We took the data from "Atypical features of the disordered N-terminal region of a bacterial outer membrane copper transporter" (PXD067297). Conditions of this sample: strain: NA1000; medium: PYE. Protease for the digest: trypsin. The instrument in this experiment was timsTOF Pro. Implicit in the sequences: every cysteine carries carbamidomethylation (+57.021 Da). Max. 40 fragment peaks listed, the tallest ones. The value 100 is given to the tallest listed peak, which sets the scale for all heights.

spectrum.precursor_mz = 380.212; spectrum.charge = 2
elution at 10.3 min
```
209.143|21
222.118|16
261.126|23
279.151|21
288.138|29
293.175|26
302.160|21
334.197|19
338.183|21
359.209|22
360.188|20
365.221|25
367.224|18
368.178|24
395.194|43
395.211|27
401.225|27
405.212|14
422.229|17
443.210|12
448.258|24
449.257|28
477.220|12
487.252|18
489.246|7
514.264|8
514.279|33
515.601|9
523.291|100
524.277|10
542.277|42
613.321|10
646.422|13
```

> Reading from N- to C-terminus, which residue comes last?
Lysine, written K.

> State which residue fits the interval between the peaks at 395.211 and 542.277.
A gap of 147.066 fits phenylalanine (F), residue mass 147.068.

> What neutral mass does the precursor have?
758.409 Da; that is (m/z − 1.00728) times 2.

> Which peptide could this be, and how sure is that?
HVTGFAK (confidence 90%)

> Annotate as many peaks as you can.
523.291 = y5, 542.277 = b5, 514.279 = a5, 395.211 = b4, 365.221 = y3, 338.183 = b3, 209.143 = a2, 405.212 = y4-NH3, 613.321 = b6

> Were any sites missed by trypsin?
Zero missed sites.

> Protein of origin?
Ferritin-like superfamily protein (CCNA_03593, A0A0H3CDI1), residues 145 to 151.